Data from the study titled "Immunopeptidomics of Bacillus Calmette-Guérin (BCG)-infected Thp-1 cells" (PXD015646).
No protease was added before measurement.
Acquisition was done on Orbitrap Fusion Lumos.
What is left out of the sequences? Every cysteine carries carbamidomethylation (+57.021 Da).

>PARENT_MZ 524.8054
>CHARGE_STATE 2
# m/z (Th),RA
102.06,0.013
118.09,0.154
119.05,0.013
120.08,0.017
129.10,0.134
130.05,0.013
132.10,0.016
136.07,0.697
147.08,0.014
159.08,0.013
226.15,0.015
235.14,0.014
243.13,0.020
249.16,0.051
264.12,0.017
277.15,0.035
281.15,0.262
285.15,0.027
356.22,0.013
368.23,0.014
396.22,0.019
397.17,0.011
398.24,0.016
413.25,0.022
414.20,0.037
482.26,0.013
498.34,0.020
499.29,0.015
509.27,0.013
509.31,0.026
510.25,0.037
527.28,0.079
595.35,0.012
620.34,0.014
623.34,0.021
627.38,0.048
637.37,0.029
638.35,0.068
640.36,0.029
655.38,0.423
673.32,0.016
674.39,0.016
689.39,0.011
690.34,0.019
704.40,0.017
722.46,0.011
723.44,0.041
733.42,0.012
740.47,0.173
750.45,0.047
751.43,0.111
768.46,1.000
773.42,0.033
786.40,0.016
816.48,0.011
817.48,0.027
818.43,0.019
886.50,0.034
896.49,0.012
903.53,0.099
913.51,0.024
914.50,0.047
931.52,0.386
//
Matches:
1) KLGNLELYV (prob. 99%)
Modifications: none
Monoisotopic mass: 1047.5964 Da
Error: -0.2 ppm
Intensity explained: 82%
Cleavages seen: 4 of 8
Source protein: Plexin-C1 (PLXNC1, O60486)
Residues: 928-936
Observed mass: 1047.596 Da
Order not fixed by the main ion series: K1-N4, L5-E6
Fragment assignments: 768.46 b7; 136.07 imm(Y); 655.38 b6; 931.52 b8; 281.15 y2; 740.47 a7; 118.09 y1; 751.43 b7-NH3; 903.53 a8; 638.35 b6-NH3; 249.16 int. LY-CO; 627.38 a6; 750.45 b7-H2O; 914.50 b8-NH3; 414.20 int. GNLE; 277.15 int. LY; 637.37 b6-H2O; 285.15 int. LGN; 509.31 b5-NH3; 913.51 b8-H2O; 413.25 b4; 243.13 int. LE; 396.22 b4-NH3; 398.24 int. LGNL; 102.06 imm(E); 356.22 int. LEL